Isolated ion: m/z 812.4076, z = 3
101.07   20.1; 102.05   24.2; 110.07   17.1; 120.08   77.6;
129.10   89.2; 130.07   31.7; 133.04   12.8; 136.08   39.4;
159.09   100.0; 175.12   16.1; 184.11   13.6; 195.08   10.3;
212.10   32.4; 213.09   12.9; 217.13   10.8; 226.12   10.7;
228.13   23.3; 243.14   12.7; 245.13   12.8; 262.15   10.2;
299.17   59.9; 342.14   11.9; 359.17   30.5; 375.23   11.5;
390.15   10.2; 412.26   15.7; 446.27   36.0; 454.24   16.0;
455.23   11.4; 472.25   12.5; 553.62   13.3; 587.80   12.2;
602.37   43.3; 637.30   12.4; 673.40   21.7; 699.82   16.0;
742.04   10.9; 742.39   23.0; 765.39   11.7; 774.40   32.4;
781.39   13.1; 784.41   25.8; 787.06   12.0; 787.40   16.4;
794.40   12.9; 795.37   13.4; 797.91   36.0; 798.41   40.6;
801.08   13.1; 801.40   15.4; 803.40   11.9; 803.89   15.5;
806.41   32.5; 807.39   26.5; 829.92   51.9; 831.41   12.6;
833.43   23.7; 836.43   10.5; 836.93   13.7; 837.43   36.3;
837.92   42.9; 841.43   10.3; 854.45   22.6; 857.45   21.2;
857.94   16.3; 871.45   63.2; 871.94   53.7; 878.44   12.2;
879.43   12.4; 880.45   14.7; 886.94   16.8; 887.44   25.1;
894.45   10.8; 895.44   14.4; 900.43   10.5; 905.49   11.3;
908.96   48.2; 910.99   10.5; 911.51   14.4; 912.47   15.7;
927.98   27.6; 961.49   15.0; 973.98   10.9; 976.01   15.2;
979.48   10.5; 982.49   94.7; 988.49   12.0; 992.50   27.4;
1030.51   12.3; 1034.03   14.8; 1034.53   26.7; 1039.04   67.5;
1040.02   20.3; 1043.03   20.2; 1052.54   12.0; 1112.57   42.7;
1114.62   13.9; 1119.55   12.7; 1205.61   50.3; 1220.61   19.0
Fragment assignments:
imm. Q: 101.07
imm. E: 102.05
imm. F: 120.08
imm. Y: 136.08
y1: 175.12
a2: 184.11
b2-17: 195.08
b2: 212.10
b3-17: 342.14
b3: 359.17
b4-18: 454.24
b4-17: 455.23
b4: 472.25
y5: 637.30
y18^3: 742.04
y6: 765.39
y19^3: 774.40
precursor-18^3: 806.41
y13^2: 836.93
y14-18^2: 871.45
y14-17^2: 871.94
y14^2: 880.45
y7-17: 895.44
y15-17^2: 900.43
y15^2: 908.96
y7: 912.47
y16-17^2: 973.98
y16^2: 982.49
y17-17^2: 1030.51
y17^2: 1039.04
y18^2: 1112.57
Best hit: NPFLFGSNRFETLFKNQYGR, probability 0.90
Formula: C113H163N31O30 | Theoretical neutral mass: 2434.2182 Da | Precursor error: -7.1 ppm | Intensity explained: 37% | Cleavages seen: 11 of 19 | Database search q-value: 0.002 | Neutral mass: 2434.201 Da

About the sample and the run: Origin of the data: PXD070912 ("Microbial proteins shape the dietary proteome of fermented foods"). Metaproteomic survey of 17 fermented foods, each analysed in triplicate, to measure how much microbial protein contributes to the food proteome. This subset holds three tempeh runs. Experimental condition: material: tempeh; extract: SDS lysate, S-Trap tryptic peptides. Proteins were proteolysed with trypsin. Instrument: Orbitrap Exploris 480 (fragmentation by HCD).